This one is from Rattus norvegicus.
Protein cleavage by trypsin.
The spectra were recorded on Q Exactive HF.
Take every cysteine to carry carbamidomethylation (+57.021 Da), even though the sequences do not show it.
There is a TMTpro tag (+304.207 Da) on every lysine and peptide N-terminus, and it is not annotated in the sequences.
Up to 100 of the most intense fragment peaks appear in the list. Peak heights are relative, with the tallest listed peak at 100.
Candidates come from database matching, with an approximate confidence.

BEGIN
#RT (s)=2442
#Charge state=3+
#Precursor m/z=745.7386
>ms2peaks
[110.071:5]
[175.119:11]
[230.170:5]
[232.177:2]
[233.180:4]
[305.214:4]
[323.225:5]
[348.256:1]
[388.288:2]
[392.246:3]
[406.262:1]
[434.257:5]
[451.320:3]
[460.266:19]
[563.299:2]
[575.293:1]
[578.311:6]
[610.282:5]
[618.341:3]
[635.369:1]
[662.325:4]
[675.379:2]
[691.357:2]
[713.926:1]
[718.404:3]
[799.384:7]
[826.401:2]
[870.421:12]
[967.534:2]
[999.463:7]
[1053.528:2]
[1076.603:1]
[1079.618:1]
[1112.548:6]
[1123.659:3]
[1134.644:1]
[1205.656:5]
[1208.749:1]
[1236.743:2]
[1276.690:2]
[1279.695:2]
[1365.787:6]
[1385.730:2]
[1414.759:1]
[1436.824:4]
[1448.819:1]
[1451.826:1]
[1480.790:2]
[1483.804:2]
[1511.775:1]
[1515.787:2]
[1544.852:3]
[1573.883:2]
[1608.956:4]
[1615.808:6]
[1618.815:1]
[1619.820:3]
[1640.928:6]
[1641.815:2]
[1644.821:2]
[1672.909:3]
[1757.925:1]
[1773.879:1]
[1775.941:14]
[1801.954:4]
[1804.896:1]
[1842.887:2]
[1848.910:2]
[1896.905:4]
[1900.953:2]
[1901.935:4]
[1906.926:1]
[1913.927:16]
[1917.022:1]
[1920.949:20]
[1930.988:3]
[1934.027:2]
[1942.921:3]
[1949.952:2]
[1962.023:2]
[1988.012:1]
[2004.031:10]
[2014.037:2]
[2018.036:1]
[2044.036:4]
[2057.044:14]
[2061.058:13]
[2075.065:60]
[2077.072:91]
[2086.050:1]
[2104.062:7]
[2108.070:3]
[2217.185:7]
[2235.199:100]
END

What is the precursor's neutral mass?
2234.194 Da, obtained as 3 × (m/z − 1.00728).

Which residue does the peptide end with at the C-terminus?
Arginine, i.e. R.

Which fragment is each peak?
175.119 -> y1 +R | 460.266 -> y3 +WV | 575.293 -> y4 +D | 662.325 -> y5 +S | 799.384 -> y6 +H | 870.421 -> y7 +A | 999.463 -> y8 +E | 1112.548 -> y9 +L | 1544.852 -> y10 +K | 1672.909 -> y11 +Q | 1801.954 -> y12 +E | 434.257 -> b1 +E | 563.299 -> b2 +E | 691.357 -> b3 +Q | 1123.659 -> b4 +K | 1236.743 -> b5 +L | 1365.787 -> b6 +E | 1436.824 -> b7 +A | 1573.883 -> b8 +H | 1775.941 -> b10 +SD | 1962.023 -> b11 +W | 1757.925 -> b10-H2O | 406.262 -> a1 | 1208.749 -> a5 | 1934.027 -> a11 | 2235.199 -> parent | 110.071 -> immonium H | 305.214 -> tag ion

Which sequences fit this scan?
EEQKLEAHSDWVR
Confidence: 99%
Also possible: none

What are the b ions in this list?
b1, b2, b3, b4, b5, b6, b7, b8, b10 and b11.

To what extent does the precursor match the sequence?
The m/z calculates to 745.7386, so the error is 0.0 ppm.

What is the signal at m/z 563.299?
The ion at m/z 563.299 is b2, corresponding to the first 2 residues (EE), charge 1+.

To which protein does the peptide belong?
Protein SEC13 homolog (Sec13, Q5XFW8), residues 204 to 216.